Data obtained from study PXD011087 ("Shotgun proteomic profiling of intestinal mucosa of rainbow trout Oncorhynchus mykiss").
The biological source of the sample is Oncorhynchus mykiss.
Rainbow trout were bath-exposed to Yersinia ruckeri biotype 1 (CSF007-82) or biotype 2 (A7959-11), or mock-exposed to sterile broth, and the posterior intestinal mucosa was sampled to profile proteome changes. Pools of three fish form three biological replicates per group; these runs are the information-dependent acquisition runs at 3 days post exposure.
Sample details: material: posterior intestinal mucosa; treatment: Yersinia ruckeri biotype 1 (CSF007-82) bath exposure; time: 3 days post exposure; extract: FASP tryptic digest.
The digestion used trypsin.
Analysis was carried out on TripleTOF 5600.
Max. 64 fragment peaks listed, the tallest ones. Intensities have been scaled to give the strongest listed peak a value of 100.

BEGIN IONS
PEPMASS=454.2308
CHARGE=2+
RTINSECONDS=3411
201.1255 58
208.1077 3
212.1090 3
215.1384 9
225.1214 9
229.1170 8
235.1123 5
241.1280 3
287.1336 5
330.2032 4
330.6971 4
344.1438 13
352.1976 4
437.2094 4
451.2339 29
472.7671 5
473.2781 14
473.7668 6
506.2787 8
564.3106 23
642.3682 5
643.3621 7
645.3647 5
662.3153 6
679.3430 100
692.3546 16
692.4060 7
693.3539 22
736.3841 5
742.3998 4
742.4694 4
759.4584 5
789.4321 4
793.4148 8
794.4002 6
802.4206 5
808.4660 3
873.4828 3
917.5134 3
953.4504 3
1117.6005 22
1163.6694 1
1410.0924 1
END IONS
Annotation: 451.2339 y3 | 564.3106 y4 | 679.3430 y5 | 229.1170 b2 | 344.1438 b3 | 287.1336 y2-NH3 | 662.3153 y5-NH3 | 201.1255 a2
Possible identities: {"DLDIFER": "75%", "another sequence or form": "25%"}